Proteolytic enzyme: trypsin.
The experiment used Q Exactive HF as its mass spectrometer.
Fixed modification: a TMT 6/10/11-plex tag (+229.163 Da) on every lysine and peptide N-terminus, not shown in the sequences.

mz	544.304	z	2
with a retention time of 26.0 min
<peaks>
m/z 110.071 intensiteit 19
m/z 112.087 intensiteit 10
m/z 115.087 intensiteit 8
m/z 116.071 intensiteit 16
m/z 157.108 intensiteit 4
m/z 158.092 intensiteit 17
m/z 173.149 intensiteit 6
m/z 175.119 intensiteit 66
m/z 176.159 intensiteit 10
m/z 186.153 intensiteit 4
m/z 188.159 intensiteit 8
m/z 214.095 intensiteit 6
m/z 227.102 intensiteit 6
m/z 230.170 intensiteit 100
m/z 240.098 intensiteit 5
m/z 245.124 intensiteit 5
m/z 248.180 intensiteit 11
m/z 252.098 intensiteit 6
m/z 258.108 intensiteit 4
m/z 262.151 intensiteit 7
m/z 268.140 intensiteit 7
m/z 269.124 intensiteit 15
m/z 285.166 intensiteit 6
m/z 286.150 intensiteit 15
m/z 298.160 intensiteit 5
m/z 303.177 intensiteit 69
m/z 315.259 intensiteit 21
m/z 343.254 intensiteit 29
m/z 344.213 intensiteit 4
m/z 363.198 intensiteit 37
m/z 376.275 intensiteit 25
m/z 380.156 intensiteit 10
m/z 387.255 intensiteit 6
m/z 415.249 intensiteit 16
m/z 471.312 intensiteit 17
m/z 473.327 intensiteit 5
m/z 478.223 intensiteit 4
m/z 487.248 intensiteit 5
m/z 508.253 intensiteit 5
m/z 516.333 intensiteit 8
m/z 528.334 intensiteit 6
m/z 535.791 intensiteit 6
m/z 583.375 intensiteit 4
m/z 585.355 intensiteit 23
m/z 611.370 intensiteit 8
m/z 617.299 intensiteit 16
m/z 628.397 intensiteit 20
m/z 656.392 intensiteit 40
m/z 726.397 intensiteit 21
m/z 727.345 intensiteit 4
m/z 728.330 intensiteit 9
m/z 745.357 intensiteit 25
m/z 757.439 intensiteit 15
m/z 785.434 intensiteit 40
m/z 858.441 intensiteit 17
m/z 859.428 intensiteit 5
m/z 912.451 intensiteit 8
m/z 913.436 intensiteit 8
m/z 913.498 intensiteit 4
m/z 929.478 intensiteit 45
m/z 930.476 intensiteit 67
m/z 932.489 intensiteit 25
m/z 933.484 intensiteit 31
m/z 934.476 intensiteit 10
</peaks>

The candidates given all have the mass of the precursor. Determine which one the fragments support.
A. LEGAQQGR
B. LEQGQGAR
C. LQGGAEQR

C, namely LQGGAEQR. Count of matched b and y ions: 4 for A, 6 for B and 11 for C.

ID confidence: 99%
Annotation: 112.087 imm R-NH3, 157.108 y1-H2O, 158.092 y1-NH3, 175.119 y1, 230.170 whole tag, 240.098 int(GAE-H2O), 258.108 int(GAE), 285.166 y2-H2O, 286.150 y2-NH3, 303.177 y2, 315.259 a1, 343.254 b1, 471.312 b2, 528.334 b3, 535.791 prec-NH3++, 585.355 b4, 617.299 y6, 628.397 a5, 656.392 b5, 727.345 y7-H2O, 728.330 y7-NH3, 745.357 y7, 757.439 a6, 785.434 b6, 913.498 b7
Likely co-fragmented peptide: GGAPVDTSR (2+, m/z 544.80): 262.151 y2, 344.213 b2, 363.198 y3, 415.249 b3, 478.223 y4, 611.370 b5, 726.397 b6